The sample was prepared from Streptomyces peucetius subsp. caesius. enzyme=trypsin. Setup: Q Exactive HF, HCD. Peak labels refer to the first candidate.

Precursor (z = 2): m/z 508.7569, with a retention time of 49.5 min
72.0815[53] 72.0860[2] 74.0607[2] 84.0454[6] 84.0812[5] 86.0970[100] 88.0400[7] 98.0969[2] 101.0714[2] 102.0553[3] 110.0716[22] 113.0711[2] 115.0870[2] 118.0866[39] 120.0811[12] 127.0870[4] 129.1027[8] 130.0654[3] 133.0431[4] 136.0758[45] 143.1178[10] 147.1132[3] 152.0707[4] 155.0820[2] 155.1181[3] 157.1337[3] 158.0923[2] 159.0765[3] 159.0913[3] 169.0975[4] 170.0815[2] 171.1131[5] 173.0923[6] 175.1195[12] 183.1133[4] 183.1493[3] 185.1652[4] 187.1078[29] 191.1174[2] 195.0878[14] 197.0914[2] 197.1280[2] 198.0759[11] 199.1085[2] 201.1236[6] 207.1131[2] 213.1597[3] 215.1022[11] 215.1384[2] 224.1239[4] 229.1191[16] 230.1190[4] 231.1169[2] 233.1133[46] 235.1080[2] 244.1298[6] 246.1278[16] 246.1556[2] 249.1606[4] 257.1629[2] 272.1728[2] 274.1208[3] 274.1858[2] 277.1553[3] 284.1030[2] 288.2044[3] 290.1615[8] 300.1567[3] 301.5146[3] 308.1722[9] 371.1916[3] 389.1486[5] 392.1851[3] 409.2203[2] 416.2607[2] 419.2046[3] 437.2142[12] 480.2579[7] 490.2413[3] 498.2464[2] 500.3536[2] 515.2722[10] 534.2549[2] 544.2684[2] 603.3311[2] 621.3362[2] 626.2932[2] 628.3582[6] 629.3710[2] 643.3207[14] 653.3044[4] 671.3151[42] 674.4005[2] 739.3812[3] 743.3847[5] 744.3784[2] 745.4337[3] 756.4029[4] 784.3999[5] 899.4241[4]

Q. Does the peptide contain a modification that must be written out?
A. Negative.

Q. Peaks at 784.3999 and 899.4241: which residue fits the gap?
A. The step is 115.0242; aspartate (D) has residue mass 115.0269 and matches it.

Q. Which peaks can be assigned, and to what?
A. 72.0815 V immonium | 84.0454 E-H2O immonium | 86.0970 L/I immonium | 88.0400 D immonium | 102.0553 E immonium | 110.0716 H immonium | 118.0866 y1 | 136.0758 Y immonium | 143.1178 GL-CO internal | 171.1131 GL internal | 195.0878 b2 | 201.1236 LD-CO internal | 207.1131 AY-CO internal | 215.1022 y2-H2O | 229.1191 LD internal | 233.1133 y2 | 235.1080 AY internal | 249.1606 YL-CO internal | 277.1553 YL internal | 290.1615 b3-H2O | 300.1567 GLE internal | 308.1722 b3 | 371.1916 GLEA internal | 392.1851 YLD internal | 409.2203 a4 | 419.2046 b4-H2O | 437.2142 b4 | 490.2413 b5-H2O | 643.3207 a6 | 653.3044 b6-H2O | 671.3151 b6 | 756.4029 a7 | 784.3999 b7 | 899.4241 b8

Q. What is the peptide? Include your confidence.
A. HGLEAYLDV - secure, 99%

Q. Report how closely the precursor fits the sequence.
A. The calculated m/z equals 508.7560; accordingly, the error equals +1.8 ppm.